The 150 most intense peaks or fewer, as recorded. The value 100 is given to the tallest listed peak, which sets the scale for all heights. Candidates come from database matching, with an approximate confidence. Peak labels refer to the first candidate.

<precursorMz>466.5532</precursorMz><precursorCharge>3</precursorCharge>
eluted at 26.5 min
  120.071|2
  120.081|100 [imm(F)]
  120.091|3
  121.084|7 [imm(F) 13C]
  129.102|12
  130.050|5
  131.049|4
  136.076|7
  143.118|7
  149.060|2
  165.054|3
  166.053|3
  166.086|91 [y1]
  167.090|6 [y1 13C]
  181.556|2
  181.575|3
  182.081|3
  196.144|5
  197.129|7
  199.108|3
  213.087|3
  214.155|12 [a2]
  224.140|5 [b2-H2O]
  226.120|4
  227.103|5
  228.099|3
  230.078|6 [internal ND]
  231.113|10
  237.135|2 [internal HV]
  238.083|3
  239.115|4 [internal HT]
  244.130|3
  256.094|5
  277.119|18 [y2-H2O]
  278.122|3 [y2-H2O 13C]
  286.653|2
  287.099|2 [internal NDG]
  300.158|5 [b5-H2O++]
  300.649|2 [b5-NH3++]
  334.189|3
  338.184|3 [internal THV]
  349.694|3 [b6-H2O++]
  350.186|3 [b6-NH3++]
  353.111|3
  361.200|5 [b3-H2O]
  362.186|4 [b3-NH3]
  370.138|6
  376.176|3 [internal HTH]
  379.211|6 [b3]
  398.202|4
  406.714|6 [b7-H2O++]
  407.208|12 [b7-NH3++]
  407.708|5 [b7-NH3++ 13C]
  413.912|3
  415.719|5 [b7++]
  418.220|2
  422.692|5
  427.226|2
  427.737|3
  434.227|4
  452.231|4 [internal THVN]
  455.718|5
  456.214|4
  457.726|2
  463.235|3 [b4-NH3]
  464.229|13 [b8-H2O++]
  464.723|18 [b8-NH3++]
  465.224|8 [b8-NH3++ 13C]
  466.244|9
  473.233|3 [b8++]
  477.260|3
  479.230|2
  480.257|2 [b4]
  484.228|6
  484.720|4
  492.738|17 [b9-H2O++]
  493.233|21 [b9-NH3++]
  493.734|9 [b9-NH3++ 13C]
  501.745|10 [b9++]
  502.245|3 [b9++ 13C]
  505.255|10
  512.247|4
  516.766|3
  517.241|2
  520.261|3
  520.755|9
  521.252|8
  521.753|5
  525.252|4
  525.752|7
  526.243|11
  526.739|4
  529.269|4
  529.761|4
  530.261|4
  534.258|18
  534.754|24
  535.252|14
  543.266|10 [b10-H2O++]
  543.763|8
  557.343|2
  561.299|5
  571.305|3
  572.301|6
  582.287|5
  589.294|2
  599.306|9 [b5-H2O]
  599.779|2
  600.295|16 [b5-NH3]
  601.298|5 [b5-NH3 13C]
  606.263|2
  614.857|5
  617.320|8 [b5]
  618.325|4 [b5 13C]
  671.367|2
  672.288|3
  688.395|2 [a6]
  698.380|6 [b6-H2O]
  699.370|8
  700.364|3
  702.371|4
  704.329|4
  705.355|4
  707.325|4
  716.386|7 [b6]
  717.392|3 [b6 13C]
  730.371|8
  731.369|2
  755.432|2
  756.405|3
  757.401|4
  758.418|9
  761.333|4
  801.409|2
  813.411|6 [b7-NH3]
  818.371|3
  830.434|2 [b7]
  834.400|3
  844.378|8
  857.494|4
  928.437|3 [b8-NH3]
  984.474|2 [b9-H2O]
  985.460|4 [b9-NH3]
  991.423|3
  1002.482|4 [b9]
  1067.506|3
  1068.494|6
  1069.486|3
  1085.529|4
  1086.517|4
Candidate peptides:
1) QLHTHVNDGTEF	very high
Elemental formula: C60H88N18O21 | Monoisotopic mass: 1396.6371 Da | Precursor mass error: +0.4 ppm | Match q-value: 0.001 | Protein: Non-selective voltage-gated ion channel VDAC3 (VDAC3, Q9Y277) | Location: 179-190 | Precursor neutral mass: 1396.638 Da | Order not fixed by the main ion series: Q1-H3, T10-E11

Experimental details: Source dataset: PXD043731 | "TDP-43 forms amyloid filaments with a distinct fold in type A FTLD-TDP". Sample source (organism): Homo sapiens. Enzyme: chymotrypsin. Fragmentation by HCD; spectra measured on Orbitrap Eclipse.